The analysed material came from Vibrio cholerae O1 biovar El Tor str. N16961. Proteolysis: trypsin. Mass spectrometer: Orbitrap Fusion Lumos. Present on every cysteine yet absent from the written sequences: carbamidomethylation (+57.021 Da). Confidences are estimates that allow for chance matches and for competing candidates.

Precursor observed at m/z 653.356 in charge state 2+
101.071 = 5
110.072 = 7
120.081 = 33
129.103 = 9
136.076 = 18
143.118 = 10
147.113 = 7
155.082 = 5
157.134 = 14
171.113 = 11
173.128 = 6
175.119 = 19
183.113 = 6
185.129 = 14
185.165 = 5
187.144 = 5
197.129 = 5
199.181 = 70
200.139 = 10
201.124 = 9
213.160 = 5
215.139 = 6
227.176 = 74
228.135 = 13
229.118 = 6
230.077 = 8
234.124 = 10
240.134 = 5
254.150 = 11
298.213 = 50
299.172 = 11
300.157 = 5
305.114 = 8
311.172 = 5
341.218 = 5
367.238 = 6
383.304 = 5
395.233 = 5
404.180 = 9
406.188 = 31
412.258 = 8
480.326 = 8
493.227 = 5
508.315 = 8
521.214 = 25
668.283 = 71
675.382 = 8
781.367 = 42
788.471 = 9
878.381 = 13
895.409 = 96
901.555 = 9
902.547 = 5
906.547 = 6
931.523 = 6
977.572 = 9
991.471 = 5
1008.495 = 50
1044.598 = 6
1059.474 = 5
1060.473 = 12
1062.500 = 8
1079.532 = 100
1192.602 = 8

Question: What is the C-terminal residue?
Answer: R, arginine.

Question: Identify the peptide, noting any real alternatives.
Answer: LLALNLFDCAR
Confidence in the match: 99%

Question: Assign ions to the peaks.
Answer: 175.12 -> y1; 406.19 -> y3; 521.21 -> y4; 668.28 -> y5; 781.37 -> y6; 895.41 -> y7; 1008.50 -> y8; 1079.53 -> y9; 227.18 -> b2; 298.21 -> b3; 878.38 -> y7-17; 991.47 -> y8-17; 1062.50 -> y9-17; 508.32 -> b5-17; 199.18 -> a2; 157.13 -> int(LA-28); 185.13 -> int(LA); 200.14 -> int(LN-28); 228.14 -> int(LN); 299.17 -> int(ALN); 341.22 -> int(LNL); 412.26 -> int(LALN); 120.08 -> imm. F

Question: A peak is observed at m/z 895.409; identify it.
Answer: At m/z 895.409: y7, corresponding to the last 7 residues (NLFDCAR), charge 1+.

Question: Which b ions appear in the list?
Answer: b2 and b3.